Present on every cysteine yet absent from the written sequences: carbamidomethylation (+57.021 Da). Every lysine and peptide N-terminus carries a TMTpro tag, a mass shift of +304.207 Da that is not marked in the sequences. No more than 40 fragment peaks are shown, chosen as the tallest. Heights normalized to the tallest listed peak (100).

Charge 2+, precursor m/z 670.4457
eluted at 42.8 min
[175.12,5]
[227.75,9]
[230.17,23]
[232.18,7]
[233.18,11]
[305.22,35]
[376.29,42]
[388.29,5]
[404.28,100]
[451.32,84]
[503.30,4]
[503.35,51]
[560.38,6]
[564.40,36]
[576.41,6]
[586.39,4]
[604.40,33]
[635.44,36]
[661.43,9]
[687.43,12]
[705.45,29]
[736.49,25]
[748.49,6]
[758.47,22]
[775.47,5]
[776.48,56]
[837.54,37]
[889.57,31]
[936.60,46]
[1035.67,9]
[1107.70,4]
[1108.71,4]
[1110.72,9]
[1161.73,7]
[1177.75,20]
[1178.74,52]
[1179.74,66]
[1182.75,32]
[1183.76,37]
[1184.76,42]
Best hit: VVTTAIK
Probability correct: 0.99
Chemical formula: C49[13C]14H112N10[15N]4O16; Monoisotopic mass: 1338.8732 Da; Matched intensity: 66%; Species: Homo sapiens
Ions assigned:
tag ion	305.22
a1+	376.29
b1+	404.28
y1+	451.32
b2+	503.35
y2+	564.40
a3+	576.41
b3-H2O+	586.39
b3+	604.40
y3+	635.44
precursor-H2O++	661.43
b4-H2O+	687.43
b4+	705.45
y4+	736.49
a5+	748.49
b5-H2O+	758.47
b5+	776.48
y5+	837.54
b6+	889.57
y6+	936.60

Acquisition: The sample comes from Homo sapiens. Conditions of this sample: material: cells. Protease used: trypsin. Fragmentation was carried out by HCD.